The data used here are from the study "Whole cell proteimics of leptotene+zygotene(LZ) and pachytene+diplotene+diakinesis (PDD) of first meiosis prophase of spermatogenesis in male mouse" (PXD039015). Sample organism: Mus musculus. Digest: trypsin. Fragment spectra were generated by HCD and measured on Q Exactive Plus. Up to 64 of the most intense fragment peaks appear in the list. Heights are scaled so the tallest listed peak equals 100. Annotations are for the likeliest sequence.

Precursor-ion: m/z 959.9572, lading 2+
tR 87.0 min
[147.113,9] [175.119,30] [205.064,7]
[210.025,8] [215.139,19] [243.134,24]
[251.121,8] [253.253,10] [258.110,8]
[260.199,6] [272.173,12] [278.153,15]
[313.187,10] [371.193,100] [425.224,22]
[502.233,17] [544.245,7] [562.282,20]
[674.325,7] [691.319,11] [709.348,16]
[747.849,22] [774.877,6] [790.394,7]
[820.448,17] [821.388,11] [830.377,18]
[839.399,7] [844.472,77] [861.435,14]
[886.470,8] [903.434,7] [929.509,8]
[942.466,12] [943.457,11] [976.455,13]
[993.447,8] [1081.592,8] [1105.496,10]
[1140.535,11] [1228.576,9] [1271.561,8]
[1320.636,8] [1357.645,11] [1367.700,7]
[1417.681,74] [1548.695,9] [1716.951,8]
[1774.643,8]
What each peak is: 147.113 -> y1 +K, 278.153 -> y2 +M, 425.224 -> y3 +F, 562.282 -> y4 +H, 691.319 -> y5 +E, 790.394 -> y6 +V, 861.435 -> y7 +A, 976.455 -> y8 +D, 1105.496 -> y9 +E, 1320.636 -> y11 +SK, 1417.681 -> y12 +P, 709.348 -> y12++, 1548.695 -> y13 +M, 774.877 -> y13++, 243.134 -> b2 +LE, 371.193 -> b3 +Q, 502.233 -> b4 +M, 943.457 -> b8, 1228.576 -> b11 +DAV, 1357.645 -> b12 +E, 747.849 -> b13++ +H, 821.388 -> b14++ +F, 544.245 -> y9-H2O++, 830.377 -> y14-NH3++, 215.139 -> a2, 258.110 -> int. EQ, 313.187 -> int. PSK
Assignment: LEQMPSKEDAVEHFMK
Probability: 0.99
Formula: C83H131N21O27S2 | Monoisotopic mass: 1917.8965 Da | Matched intensity: 64% | Cleavages seen: 13 of 15 | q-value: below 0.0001 | Protein: Poly [ADP-ribose] polymerase (Parp1, Q921K2) | Protein positions: 601-616 | Taxon: Mus musculus | Observed mass: 1917.900 Da | Order not shown by the fragments: L1-E2, S6-K7